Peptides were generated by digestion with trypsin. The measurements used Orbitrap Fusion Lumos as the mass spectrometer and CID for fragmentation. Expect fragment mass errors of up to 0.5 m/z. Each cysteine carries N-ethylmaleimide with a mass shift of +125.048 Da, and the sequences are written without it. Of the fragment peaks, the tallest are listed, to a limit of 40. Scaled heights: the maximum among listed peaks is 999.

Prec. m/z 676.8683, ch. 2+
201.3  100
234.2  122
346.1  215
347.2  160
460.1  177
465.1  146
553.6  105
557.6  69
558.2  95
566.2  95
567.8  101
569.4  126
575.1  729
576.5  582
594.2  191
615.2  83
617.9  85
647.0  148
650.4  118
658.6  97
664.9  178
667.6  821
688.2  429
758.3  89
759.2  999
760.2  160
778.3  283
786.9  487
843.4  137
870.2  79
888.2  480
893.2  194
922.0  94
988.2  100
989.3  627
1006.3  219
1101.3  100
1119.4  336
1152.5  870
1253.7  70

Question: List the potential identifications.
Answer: {"VTYTEAIDILSK": 0.99}

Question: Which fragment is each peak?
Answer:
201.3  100 unknown
234.2  122 unknown
346.1  215 b3-H2O
347.2  160 unknown
460.1  177 y4
465.1  146 b4
553.6  105 unknown
557.6  69 unknown
558.2  95 y5-NH3
566.2  95 a5
567.8  101 y10-H2O^2+
569.4  126 unknown
575.1  729 y5
576.5  582 y10^2+
594.2  191 b5
615.2  83 unknown
617.9  85 unknown
647.0  148 b6-H2O
650.4  118 unknown
658.6  97 unknown
664.9  178 unknown
667.6  821 parent-H2O^2+
688.2  429 y6
758.3  89 unknown
759.2  999 y7
760.2  160 unknown
778.3  283 b7
786.9  487 unknown
843.4  137 unknown
870.2  79 y8-H2O
888.2  480 y8
893.2  194 b8
922.0  94 unknown
988.2  100 b9-H2O
989.3  627 y9
1006.3  219 b9
1101.3  100 b10-H2O
1119.4  336 b10
1152.5  870 y10
1253.7  70 y11

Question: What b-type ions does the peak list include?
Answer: b4, b5, b7, b8, b9 and b10.